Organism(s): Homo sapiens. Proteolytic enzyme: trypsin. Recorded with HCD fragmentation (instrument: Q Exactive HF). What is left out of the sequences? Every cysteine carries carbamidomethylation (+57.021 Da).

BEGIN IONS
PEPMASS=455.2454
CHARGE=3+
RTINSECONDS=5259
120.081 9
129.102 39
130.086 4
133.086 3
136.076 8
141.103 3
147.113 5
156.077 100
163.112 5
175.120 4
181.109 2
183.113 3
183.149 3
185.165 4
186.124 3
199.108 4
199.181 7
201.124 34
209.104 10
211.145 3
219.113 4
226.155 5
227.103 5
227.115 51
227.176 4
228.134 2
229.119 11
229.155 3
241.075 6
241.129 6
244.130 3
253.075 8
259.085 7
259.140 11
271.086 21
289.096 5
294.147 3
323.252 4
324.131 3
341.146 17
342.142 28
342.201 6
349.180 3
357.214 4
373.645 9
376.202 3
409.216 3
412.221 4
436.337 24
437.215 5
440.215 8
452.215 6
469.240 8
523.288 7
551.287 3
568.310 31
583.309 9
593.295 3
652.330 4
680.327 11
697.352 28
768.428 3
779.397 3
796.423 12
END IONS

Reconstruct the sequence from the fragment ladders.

With a charge of 3+, the precursor at m/z 455.2454 amounts to 1362.714 Da as a neutral molecule.

y fragments, read from the C-terminus, starting with one water and one proton (19.018):
y1 156.077: +137.059 = H
y2 227.115: +71.038 = A
y3 342.142: +115.027 = D
y5 568.310: +226.168 = a mass that would fit L/I + L/I
Delta mass, final y ion to intact peptide (MH+): 795.41 = a stretch of undetermined residues

b-ion ladder, read starting at the N-terminus, from a single proton (1.007):
b2 229.119: +228.112 = a gap that may be D + L/I, or E + V, or M + P (this step gives no order)
b3 357.214: +128.095 = K
b5 583.309: +226.095 = a gap that may be E + P (this step gives no order)
b6 697.352: +114.043 = N
b7 796.423: +99.071 = V

These steps get as far as (228.112 Da)K(226.095 Da)NV(226.168 Da)DAH, leaving the gaps open.

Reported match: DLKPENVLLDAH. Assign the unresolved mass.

DL weighs 228.111, for the gap of 228.112.
PE weighs 226.095, for the gap of 226.095.
LL weighs 226.168, for the gap of 226.168.
Total: 1362.714 Da calculated, 1362.714 Da from the precursor.

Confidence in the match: 99%
Annotated peaks:
156.08,y1
227.12,y2
342.14,y3
568.31,y5
229.12,b2
357.21,b3
583.31,b5
697.35,b6
349.18,b6²⁺
796.42,b7
209.10,y2-H2O
324.13,y3-H2O
437.22,y4-H2O
219.11,y4-H2O²⁺
680.33,b6-NH3
779.40,b7-NH3
201.12,a2
768.43,a7
199.11,internal PE-CO
199.18,internal LL-CO
226.16,internal KP
227.10,internal PE
227.18,internal LL
341.15,internal PEN
342.20,internal LLD
440.22,internal PENV
469.24,internal KPEN